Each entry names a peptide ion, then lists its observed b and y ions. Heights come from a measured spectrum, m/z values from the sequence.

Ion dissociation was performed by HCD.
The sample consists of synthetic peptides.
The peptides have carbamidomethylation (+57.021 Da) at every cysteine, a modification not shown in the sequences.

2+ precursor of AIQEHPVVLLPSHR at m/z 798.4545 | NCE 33
[175.119, 20] y1
[185.128, 5] b2
[312.178, 2] y2
[313.187, 14] b3
[442.230, 10] b4
[460.787, 1] y8++
[496.263, 20] y4
[509.314, 4] y9++
[577.843, 9] y10++
[579.289, 22] b5
[609.347, 9] y5
[642.365, 1] y11++
[642.869, 1] b12++
[676.341, 2] b6
[706.394, 3] y12++
[722.431, 11] y6
[762.936, 1] y13++
[775.410, 3] b7
[821.499, 9] y7
[874.478, 4] b8
[920.568, 7] y8
[987.562, 4] b9
[1017.620, 100] y9
[1100.646, 3] b10
[1154.679, 10] y10
[1283.722, 4] y11
[1284.731, 3] b12
[1411.781, 1] y12

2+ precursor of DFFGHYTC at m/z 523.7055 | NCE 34
[179.048, 100] y1
[263.103, 42] b2
[280.096, 20] y2
[384.161, 4] b6++
[392.658, 8] y6++
[410.171, 1] b3
[443.159, 17] y3
[466.192, 2] y7++
[580.218, 24] y4
[604.251, 11] b5
[637.240, 39] y5
[767.315, 14] b6
[784.308, 60] y6
[868.362, 4] b7
[931.377, 1] y7

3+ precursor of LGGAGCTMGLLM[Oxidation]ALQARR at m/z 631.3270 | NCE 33
[171.113, 32] b2
[175.119, 17] y1
[228.134, 49] b3
[299.171, 9] b4
[356.193, 2] b5
[431.240, 2] y7++
[487.782, 5] y8++
[544.324, 1] y9++
[572.835, 29] y10++
[638.355, 31] y11++
[688.879, 69] y12++
[768.894, 34] y13++
[797.405, 90] y14++
[832.923, 19] y15++
[861.434, 36] y16++
[889.945, 100] y17++

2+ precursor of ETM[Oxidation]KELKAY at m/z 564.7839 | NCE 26
[182.081, 53] y1
[231.098, 11] b2
[253.118, 100] y2
[378.133, 6] b3
[381.213, 40] y3
[438.728, 22] b7++
[449.739, 47] y7++
[474.247, 97] b8++
[494.297, 23] y4
[500.263, 57] y8++
[506.228, 4] b4
[623.340, 22] y5
[635.271, 19] b5
[748.355, 41] b6
[751.435, 26] y6
[876.450, 38] b7
[898.470, 22] y7
[947.487, 10] b8